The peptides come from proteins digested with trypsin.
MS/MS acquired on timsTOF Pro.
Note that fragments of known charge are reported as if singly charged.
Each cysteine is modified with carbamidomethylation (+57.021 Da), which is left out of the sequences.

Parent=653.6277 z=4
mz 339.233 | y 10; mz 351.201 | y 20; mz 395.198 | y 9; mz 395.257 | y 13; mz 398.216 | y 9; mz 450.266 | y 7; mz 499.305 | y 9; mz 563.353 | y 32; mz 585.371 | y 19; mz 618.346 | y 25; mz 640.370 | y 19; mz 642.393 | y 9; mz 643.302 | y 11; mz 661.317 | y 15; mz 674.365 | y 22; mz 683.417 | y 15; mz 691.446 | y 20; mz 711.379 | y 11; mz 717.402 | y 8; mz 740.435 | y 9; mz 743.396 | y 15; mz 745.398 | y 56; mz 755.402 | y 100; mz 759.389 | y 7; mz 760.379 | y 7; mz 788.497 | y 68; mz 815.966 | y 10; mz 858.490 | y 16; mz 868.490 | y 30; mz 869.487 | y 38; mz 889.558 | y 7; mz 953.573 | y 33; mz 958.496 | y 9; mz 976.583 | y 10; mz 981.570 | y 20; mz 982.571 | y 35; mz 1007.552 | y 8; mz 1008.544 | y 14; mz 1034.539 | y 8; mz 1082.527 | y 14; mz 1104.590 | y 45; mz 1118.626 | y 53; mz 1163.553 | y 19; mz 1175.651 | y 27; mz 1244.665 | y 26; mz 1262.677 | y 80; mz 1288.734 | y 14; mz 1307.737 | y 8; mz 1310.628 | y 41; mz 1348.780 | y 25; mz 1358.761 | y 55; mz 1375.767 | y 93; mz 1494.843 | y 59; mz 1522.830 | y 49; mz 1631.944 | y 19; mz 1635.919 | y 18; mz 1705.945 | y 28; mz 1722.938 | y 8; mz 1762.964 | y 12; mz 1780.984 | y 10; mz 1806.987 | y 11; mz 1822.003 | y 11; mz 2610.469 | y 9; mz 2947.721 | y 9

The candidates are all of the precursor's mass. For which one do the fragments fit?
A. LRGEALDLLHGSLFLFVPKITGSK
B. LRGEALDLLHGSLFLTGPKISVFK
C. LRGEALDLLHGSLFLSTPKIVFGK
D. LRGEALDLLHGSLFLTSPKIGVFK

Chosen: C (LRGEALDLLHGSLFLSTPKIVFGK). Ion matches (b and y): 12 for A, 13 for B, 19 for C and 17 for D.

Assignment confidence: 99%
Ions assigned: [(755.402, "b7+"), (1375.767, "b13+"), (1262.677, "b12+"), (788.497, "y7+"), (1494.843, "a14+"), (1118.626, "b10+"), (1522.830, "b14+"), (953.573, "a9+"), (563.353, "y5+"), (868.490, "b8+"), (1705.945, "b16-NH3+"), (1175.651, "b11+"), (1244.665, "b12-H2O+"), (351.201, "y3+"), (691.446, "y6+"), (981.570, "b9+"), (640.370, "b6+"), (585.371, "int(PKIVF)"), (1635.919, "b15+"), (1806.987, "b17-NH3+"), (815.966, "y15++"), (976.583, "y9+"), (642.393, "int(PKIVFG)"), (1722.938, "b16+"), (889.558, "y8+"), (450.266, "y4+")]